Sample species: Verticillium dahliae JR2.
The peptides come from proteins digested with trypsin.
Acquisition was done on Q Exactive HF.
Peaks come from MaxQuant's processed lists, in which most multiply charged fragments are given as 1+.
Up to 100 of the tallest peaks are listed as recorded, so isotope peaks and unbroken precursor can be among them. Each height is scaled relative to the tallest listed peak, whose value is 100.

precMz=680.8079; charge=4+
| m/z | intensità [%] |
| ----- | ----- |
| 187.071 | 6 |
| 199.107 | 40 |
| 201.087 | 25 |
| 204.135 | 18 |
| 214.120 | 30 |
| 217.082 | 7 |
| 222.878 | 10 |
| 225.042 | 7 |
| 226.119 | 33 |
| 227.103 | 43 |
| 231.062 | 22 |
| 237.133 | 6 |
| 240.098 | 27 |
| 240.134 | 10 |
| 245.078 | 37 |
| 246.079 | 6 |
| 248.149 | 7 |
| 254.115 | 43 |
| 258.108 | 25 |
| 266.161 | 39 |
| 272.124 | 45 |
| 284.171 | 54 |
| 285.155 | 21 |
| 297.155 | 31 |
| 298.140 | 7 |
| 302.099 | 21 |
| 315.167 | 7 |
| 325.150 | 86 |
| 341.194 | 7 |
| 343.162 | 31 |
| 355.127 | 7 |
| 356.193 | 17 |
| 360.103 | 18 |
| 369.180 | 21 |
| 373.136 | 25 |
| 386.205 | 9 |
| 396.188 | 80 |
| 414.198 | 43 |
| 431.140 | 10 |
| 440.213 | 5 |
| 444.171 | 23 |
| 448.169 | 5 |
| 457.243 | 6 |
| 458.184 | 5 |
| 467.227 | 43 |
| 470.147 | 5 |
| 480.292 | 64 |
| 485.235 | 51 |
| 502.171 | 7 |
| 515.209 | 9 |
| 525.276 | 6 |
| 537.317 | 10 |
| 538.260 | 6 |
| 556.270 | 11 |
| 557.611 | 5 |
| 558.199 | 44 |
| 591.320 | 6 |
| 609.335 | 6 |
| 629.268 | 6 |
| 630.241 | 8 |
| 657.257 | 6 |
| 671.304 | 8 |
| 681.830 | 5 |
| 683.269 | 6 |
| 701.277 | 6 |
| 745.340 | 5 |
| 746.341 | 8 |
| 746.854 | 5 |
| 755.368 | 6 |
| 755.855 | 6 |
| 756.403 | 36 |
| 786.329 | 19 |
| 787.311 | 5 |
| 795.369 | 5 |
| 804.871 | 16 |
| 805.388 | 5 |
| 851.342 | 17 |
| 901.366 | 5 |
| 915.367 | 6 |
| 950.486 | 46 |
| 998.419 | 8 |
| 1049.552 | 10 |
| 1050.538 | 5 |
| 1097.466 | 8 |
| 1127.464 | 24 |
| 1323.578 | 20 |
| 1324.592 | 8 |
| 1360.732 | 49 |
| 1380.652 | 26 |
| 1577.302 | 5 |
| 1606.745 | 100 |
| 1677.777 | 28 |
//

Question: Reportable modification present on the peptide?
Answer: Yes. The peptide carries the following: carbamidomethylation on H19.

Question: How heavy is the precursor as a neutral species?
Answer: In daltons, 2719.202, from (m/z − 1.00728) × 4.

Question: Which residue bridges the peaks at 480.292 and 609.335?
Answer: The gap amounts to 129.043; the matching residue is glutamate (E) at residue mass 129.043.

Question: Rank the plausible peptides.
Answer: EAAAAAADDEQAPESEDVH(cam)FEPVHK (prob. 0.90)

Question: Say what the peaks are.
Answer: y2 = 284.171 | y4 = 480.292 | y5 = 609.335 | y6 = 756.403 | y7 = 950.486 | y8 = 1049.552 | y8++ = 525.276 | y11 = 1380.652 | y13 = 1606.745 | y14 = 1677.777 | b2 = 201.087 | b3 = 272.124 | b4 = 343.162 | b5 = 414.198 | b6 = 485.235 | b7 = 556.270 | b8 = 671.304 | b9 = 786.329 | b10 = 915.367 | y2-H2O = 266.161 | y5-H2O = 591.320 | y12-H2O++ = 746.341 | y13-NH3++ = 795.369 | b3-H2O = 254.115 | b4-H2O = 325.150 | b5-H2O = 396.188 | b6-H2O = 467.227 | b7-H2O = 538.260 | a4 = 315.167 | a5 = 386.205 | a6 = 457.243 | internal AD = 187.071 | internal PE-CO = 199.107 | internal AAA = 214.120 | internal ES = 217.082 | internal PE = 227.103 | internal DD = 231.062 | internal VH = 237.133 | internal EQ-H2O = 240.098 | internal DE = 245.078 | internal EQ = 258.108 | internal AAAA = 285.155 | internal QAP = 297.155 | internal APE = 298.140 | internal ADD = 302.099 | internal DEQ-H2O = 355.127 | internal DDE = 360.103 | internal DEQ = 373.136 | internal ADDE = 431.140 | internal DEQA = 444.171 | internal DE M+1 = 246.079

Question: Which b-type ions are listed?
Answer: b2, b3, b4, b5, b6, b7, b8, b9 and b10.

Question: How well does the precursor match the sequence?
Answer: Since the calculated m/z is 680.8072, the error works out to +1.0 ppm.

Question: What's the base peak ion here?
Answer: That's y13 at m/z 1606.745, in other words the last 13 residues (PESEDVHFEPVHK), charge 1+.

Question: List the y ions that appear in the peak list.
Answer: y2, y4, y5, y6, y7, y8, y11, y13 and y14.